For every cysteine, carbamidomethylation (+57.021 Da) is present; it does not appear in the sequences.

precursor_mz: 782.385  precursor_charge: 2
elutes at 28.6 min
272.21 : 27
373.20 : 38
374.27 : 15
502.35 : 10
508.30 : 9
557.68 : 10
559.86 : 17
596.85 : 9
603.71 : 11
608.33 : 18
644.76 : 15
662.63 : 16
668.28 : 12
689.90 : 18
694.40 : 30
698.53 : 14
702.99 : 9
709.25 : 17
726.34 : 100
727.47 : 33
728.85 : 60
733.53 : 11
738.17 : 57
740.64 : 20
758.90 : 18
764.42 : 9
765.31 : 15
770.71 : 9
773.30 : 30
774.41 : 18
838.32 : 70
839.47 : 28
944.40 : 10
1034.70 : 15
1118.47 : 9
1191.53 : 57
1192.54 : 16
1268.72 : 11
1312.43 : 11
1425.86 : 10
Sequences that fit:
1. HASPSQTEPQQPVSA, 99%
Theoretical neutral mass: 1562.7325 Da
Share of listed intensity explained: 57%
Bond coverage: 8 of 14
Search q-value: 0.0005
Observed mass: 1562.755 Da
Peak identities:
y4	373.20
y7	726.34
y12	1268.72
b6	608.33
b7	709.25
b8	838.32
b11	1191.53
b12^2	644.76
b13^2	694.40
b14^2	738.17
prec-H2O^2	773.30
y7 isotope	727.47
b8 isotope	839.47
b11 isotope	1192.54

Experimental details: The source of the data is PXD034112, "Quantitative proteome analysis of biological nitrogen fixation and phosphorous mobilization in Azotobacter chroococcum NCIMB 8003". The sample was digested using trypsin. Fragment spectra were generated by CID and measured on Orbitrap Fusion. Fragments were measured at unit resolution, so match them within 0.5 m/z.